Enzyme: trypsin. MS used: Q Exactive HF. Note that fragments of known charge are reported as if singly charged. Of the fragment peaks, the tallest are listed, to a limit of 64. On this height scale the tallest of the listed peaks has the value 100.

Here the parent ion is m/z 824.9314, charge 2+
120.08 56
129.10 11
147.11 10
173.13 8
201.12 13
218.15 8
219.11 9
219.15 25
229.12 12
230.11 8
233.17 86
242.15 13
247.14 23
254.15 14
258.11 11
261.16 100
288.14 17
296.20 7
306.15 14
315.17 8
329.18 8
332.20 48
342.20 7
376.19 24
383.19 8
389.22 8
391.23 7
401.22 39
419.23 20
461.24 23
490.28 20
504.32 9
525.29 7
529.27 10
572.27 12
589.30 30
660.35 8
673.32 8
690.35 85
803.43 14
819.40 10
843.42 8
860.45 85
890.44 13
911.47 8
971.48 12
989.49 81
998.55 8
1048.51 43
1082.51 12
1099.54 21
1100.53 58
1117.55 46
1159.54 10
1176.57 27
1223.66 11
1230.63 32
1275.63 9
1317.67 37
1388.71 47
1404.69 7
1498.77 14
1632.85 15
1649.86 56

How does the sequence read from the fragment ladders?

Precursor m/z 824.9314 at 2+ works out to 1647.848 Da neutral mass.

Start at 19.018 (water plus a proton) and follow the y series from the C-terminus:
y1 147.11: +128.09 = K
y2 218.15: +71.04 = A
y4 461.24: +243.09 = a gap (could be D + Q, or E + N, or G + W, in either order)
y5 589.30: +128.06 = Q
y6 690.35: +101.05 = T
y7 803.43: +113.08 = L/I
y8 860.45: +57.02 = G
y9 989.49: +129.04 = E
y10 1117.55: +128.06 = Q
y11 1230.63: +113.08 = L/I
y13 1388.71: +158.08 = a gap (could be A + S, or G + T, in either order)
Last y ion to MH+: 260.15 = a gap (could be F + L/I, in either order)

b series (read from the N-terminus; start 1.007, a proton):
b2 261.16: +260.15 = a gap (could be F + L/I, in either order)
b3 332.20: +71.04 = A
b4 419.23: +87.03 = S
b? 1317.67: +898.44 = an open gap
MH+ minus water minus the last b ion: 313.17 = an open gap

Given the precursor mass, the b ion at 1317.67 and the y ion at 461.24 break bonds that are 129.05 apart: E
Given the precursor mass, the b ion at 1317.67 and the y ion at 218.15 break bonds that are 114.04 apart: N

Sequence with mass gaps: (260.15 Da)ASLQEGLTQENAK. L is written for L/I.

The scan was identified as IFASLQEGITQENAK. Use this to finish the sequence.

Gap 260.15 -> IF (260.152)
Total: 1647.847 Da calculated, 1647.848 Da from the precursor.

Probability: 99%
Fragment assignments:
261.16 b2
233.17 a2
860.45 y8
690.35 y6
989.49 y9
1100.53 y10-NH3
120.08 Imm-F
332.20 b3
1388.71 y13
1117.55 y10
401.22 b4-H2O
1317.67 b12
1230.63 y11
589.30 y5
461.24 y4
1099.54 y10-H2O
419.23 b4
288.14 FAS-H2O internal
803.43 y7
306.15 FAS internal
201.12 y2-NH3
242.15 LQ internal
971.48 y9-H2O
572.27 y5-NH3
129.10 y1-H2O
258.11 QE internal
147.11 y1
219.11 FA internal
315.17 y3-NH3
329.18 SLQ internal
218.15 y2
843.42 y8-NH3
673.32 y6-NH3
230.11 TQ internal
391.23 a4